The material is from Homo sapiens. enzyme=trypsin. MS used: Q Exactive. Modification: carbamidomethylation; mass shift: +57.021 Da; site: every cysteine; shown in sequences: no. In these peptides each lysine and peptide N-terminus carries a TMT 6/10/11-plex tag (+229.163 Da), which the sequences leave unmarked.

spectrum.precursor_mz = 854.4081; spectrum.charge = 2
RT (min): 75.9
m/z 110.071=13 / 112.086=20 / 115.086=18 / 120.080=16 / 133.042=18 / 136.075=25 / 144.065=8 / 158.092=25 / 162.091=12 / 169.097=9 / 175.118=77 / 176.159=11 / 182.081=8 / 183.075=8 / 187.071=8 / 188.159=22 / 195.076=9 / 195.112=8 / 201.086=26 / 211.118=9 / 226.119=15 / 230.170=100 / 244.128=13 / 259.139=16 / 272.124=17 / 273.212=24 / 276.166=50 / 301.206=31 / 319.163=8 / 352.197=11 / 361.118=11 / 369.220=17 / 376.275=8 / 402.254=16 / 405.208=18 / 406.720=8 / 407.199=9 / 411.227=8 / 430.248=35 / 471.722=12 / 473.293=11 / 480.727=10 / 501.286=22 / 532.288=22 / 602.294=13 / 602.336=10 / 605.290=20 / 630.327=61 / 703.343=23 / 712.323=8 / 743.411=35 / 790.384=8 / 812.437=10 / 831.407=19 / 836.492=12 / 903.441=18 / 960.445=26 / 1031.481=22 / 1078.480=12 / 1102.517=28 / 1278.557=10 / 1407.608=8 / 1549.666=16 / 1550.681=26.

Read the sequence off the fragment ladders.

The 2+ precursor ion, m/z 854.4081, has neutral mass 1706.802 Da.

Series: y; read from: C-terminus; start: water plus a proton (19.018):
y1 175.118: +156.100 = R
y2 276.166: +101.048 = T
y3 405.208: +129.042 = E
y5 605.290: +200.082 = a gap, perhaps A + E
y 1078.480: +473.190 = a gap that this step does not resolve
y 1278.557: +200.077 = a gap, perhaps A + E
y 1407.608: +129.051 = E
Gap between the last y ion and the whole peptide (MH+): 300.20 = A with the terminal +229.16

b series, reading in from the N-terminus, initial value a proton (1.007):
b1 301.206: +300.199 = A with the terminal +229.16
b2 430.248: +129.042 = E
b3 501.286: +71.038 = A
b4 630.327: +129.041 = E
b5 743.411: +113.084 = L/I
b6 903.441: +160.030 = C(+57.02)

Joining the ladders at b 903.441 and y 605.290: 200.09 = a gap, perhaps A + E

These singly charged ions give only part of the sequence: AEAELC(200.09 Da)(200.082 Da)ETR. Read L as L or I.

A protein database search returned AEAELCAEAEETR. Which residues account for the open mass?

200.09 Da is AE, whose residues add up to 200.080.
200.082 Da is AE, whose residues add up to 200.080.
Total: 1706.798 Da calculated, 1706.802 Da from the precursor.

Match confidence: 99%
Fragment annotation: 112.086 (imm. R-NH3), 133.042 (imm. C(cam)), 158.092 (y1-NH3), 175.118 (y1), 230.170 (cleaved tag), 259.139 (y2-NH3), 272.124 (int. AEA), 273.212 (a1), 276.166 (y2), 301.206 (b1), 361.118 (int. CAE), 402.254 (a2), 405.208 (y3), 430.248 (b2), 473.293 (a3), 501.286 (b3), 602.336 (a4), 605.290 (y5), 630.327 (b4), 743.411 (b5), 903.441 (b6), 1078.480 (y9), 1278.557 (y11), 1407.608 (y12)